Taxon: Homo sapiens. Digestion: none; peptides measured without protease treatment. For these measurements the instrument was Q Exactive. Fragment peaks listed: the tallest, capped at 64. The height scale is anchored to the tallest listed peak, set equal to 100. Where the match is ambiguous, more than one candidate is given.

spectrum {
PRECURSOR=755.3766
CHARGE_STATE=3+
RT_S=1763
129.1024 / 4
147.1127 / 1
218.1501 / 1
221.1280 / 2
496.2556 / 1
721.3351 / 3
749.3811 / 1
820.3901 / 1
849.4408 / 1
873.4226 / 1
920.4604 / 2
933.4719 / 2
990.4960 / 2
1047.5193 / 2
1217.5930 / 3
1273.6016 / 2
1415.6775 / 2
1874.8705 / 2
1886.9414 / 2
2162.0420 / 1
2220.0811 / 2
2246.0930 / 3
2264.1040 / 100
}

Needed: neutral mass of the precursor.
The neutral mass is 2263.108 Da, from (m/z − 1.00728) × 3.

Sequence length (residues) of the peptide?
Number of residues: 22.

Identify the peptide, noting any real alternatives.
TFESRAQLGGPEAAKSDETAAK, probability 99%

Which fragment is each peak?
129.1024 is y_1-H2O; 147.1127 is y_1; 218.1501 is y_2; 221.1280 is a_2; 496.2556 is y_10++; 721.3351 is y_7; 749.3811 is precursor-H2O+++; 820.3901 is b_7; 849.4408 is y_8; 873.4226 is b_17++; 920.4604 is y_9; 933.4719 is b_8; 990.4960 is b_9; 1047.5193 is b_10; 1217.5930 is y_12; 1273.6016 is b_12; 1415.6775 is b_14; 1874.8705 is b_18; 1886.9414 is y_19; 2264.1040 is precursor